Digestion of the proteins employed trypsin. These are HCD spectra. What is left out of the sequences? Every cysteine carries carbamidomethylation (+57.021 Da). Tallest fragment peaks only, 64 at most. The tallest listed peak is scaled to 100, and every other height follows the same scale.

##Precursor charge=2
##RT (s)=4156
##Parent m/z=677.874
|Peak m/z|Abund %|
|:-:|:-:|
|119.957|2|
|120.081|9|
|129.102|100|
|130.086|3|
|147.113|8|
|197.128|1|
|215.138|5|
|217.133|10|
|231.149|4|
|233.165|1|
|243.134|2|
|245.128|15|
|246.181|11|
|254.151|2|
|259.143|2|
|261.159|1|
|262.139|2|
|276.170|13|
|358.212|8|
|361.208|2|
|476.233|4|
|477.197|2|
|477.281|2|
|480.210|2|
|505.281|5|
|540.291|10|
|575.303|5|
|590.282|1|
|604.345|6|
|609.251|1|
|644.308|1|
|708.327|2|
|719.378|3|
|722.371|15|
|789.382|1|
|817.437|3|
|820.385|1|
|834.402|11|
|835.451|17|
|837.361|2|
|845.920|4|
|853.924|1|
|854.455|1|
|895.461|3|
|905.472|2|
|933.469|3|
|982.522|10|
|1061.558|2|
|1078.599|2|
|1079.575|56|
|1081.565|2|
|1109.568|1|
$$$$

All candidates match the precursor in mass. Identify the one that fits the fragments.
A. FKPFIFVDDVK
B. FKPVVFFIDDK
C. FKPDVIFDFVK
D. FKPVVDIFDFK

Final answer: A, FKPFIFVDDVK. Matched b and y ion counts: 13 for A, 7 for B, 8 for C and 7 for D.

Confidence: very strong
Ions assigned: 147.11 [y(1)]; 246.18 [y(2)]; 361.21 [y(3)]; 476.23 [y(4)]; 575.30 [y(5)]; 722.37 [y(6)]; 835.45 [y(7)]; 982.52 [y(8)]; 1079.58 [y(9)]; 540.29 [y(9)++]; 604.35 [y(10)++]; 276.17 [b(2)]; 1109.57 [b(9)]; 129.10 [y(1)-H2O]; 130.09 [y(1)-NH3]; 817.44 [y(7)-H2O]; 1061.56 [y(9)-H2O]; 259.14 [b(2)-NH3]; 1081.57 [a(9)]; 217.13 [PF-CO internal]; 233.17 [FI-CO internal]; 245.13 [PF internal]; 261.16 [FI internal]; 358.21 [PFI internal]; 477.20 [FVDD internal]; 505.28 [PFIF internal]; 719.38 [PFIFVD internal]; 120.08 [imm F]